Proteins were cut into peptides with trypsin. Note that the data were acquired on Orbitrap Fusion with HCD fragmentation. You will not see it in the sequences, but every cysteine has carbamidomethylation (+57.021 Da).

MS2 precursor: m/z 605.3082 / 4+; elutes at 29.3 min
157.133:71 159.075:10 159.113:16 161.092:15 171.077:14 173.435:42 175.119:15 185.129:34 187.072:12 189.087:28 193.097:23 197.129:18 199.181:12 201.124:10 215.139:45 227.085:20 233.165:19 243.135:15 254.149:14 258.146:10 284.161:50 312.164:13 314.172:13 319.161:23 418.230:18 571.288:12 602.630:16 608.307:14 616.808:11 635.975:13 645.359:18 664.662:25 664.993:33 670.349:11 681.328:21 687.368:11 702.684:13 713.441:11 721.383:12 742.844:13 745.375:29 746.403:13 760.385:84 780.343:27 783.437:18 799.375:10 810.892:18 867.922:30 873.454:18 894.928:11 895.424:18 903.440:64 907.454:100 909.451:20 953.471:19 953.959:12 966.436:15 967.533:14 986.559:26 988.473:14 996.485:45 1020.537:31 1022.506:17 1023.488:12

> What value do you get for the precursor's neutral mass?
Neutral mass = 4 × (m/z − 1.00728) = 2417.204 Da.

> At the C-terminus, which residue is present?
Arginine, written R.

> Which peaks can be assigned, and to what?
[(157.133, "a2"), (903.440, "y14²⁺"), (996.485, "y16²⁺"), (185.129, "b2"), (664.993, "y16³⁺ isotope"), (867.922, "y13²⁺"), (745.375, "y11²⁺"), (664.662, "y16³⁺"), (681.328, "y10²⁺"), (810.892, "y12²⁺"), (895.424, "y14-NH3²⁺ isotope"), (602.630, "y14³⁺"), (175.119, "y1"), (314.172, "b3"), (894.928, "y14-NH3²⁺"), (616.808, "y9²⁺"), (258.146, "internal SVA")]

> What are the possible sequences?
ALEISVANMKEEWNREETLR
Certainty: almost certain